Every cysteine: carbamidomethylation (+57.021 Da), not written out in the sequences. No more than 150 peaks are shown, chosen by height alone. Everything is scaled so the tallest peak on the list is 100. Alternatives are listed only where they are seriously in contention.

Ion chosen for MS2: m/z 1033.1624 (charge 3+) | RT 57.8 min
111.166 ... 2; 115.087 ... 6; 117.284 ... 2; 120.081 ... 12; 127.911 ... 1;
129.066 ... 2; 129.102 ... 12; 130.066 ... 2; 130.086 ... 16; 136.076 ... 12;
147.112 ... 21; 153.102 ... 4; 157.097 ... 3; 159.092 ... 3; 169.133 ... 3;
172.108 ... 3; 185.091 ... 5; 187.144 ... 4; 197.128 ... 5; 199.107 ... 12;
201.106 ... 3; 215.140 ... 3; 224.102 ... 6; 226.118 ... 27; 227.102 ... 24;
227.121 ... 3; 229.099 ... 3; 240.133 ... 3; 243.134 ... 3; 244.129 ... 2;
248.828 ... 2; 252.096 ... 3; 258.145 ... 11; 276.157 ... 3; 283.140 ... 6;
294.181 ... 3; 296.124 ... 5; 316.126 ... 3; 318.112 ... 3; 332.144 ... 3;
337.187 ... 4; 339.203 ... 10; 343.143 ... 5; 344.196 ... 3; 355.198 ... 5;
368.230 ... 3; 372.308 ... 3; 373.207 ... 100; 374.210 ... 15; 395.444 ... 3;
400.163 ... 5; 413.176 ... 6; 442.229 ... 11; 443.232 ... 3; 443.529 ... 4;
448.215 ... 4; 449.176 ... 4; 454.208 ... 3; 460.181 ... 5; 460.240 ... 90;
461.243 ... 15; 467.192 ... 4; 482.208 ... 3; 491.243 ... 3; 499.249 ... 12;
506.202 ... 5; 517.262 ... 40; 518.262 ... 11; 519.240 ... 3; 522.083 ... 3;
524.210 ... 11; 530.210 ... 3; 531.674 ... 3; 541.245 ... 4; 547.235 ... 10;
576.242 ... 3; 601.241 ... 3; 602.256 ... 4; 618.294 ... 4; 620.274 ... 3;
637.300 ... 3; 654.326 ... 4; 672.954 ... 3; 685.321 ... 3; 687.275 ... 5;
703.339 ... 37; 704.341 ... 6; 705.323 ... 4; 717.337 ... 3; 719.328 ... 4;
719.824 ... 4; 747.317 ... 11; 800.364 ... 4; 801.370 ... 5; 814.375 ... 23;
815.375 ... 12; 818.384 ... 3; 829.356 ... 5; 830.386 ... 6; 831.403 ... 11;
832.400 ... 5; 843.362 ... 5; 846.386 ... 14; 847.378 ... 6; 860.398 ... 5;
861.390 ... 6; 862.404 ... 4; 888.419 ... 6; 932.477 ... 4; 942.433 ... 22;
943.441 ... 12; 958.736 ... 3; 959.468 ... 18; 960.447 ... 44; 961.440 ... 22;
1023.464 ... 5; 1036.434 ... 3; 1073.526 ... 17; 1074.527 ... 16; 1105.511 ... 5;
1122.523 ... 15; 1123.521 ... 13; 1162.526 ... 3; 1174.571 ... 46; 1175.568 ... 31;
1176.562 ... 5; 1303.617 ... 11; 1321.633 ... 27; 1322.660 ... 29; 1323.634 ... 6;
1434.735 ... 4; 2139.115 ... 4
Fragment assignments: 373.207 y3+, 460.240 y4+, 1174.571 y10+, 960.447 y8+, 517.262 y5+, 703.339 y6+, 1175.568 y10+ iso1, 1321.633 y11+, 226.118 int. PQ, 227.102 int. PE, 814.375 y7-NH3+, 942.433 b9-NH3+, 147.112 y1+, 959.468 b9+, 1073.526 y9+, 130.086 y1-NH3+, 1074.527 y9+ iso1, 1122.523 b10+, 374.210 y3+ iso1, 461.243 y4+ iso1, 846.386 b8+, 1123.521 b10+ iso1, 199.107 int. PE-CO, 499.249 y5-H2O+, 129.102 y1-H2O+, 136.076 imm Y, 943.441 b9-NH3+ iso1, 120.081 imm F, 815.375 y7-NH3+ iso1, 258.145 y2-H2O+, 1303.617 y11-H2O+, 831.403 y7+, 518.262 y5+ iso1, 442.229 y4-H2O+, 547.235 int. PMNGF, 339.203 int. PQL, 283.140 int. GPQ, 704.341 y6+ iso1, 355.198 y3-H2O+, 343.143 int. PMN, 1176.562 y10+ iso2, 1105.511 b10-NH3+, 185.091 int. SP, 829.356 b8-NH3+, 400.163 int. PMNG, 197.128 b2+, 832.400 y7+ iso1, 1434.735 y12+, 187.144 int. TI-CO, 717.337 b7+, 1162.526 b11-NH3+, 159.092 imm W, 818.384 a8+, 316.126 int. GSNG, 276.157 y2+, 482.208 b5-NH3+, 157.097 int. SP-CO, 215.140 int. TI, 443.232 y4-H2O+ iso1, 227.121 int. PQ iso1, 201.106 int. PM-CO, 243.134 int. EL, 169.133 a2+, 229.099 int. PM, 130.066 y2-NH3++
Candidate peptides: {"VPMNGFAELYGSNGPQLFTIEQWGSPEK isolated at M+1": "90%"}
Mods: none; Chemical formula: C141H206N34O43S; Calculated monoisotopic mass: 3095.4699 Da; Explained intensity: 75%; Species: Homo sapiens; Precursor neutral mass: 3096.465 Da (M+1 peak); Residues whose order the peaks leave open: V1-P2, M3-A7, G11-Q16

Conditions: The sample was obtained from Homo sapiens. Digest: trypsin. The fragments were produced by HCD.